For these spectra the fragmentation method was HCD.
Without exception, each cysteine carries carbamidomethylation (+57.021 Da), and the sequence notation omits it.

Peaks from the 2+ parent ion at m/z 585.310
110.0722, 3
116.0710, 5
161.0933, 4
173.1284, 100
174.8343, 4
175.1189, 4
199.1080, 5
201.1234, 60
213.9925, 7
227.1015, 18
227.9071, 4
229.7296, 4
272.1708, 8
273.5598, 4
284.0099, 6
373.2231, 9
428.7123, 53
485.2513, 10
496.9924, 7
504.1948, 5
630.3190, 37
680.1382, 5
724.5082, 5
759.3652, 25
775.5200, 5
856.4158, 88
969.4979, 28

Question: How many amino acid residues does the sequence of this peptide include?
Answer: Its length is 10 residues.

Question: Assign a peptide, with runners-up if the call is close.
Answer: TVLPEQETPR - 0.99

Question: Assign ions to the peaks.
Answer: 173.1284 a2, 175.1189 y1, 199.1080 internal TP, 201.1234 b2, 227.1015 internal PE, 272.1708 y2, 373.2231 y3, 428.7123 y7 2+, 485.2513 y8 2+, 630.3190 y5, 759.3652 y6, 856.4158 y7, 969.4979 y8

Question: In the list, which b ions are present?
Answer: b2.

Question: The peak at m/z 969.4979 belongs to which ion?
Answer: m/z 969.4979 represents y8, namely the last 8 residues (LPEQETPR), charge 1+.

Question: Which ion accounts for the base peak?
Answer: At m/z 173.1284 the ion is a2, which denotes the first 2 residues (TV), charge 1+, minus CO.

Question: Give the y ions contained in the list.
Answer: y1, y2, y3, y5, y6, y7 and y8.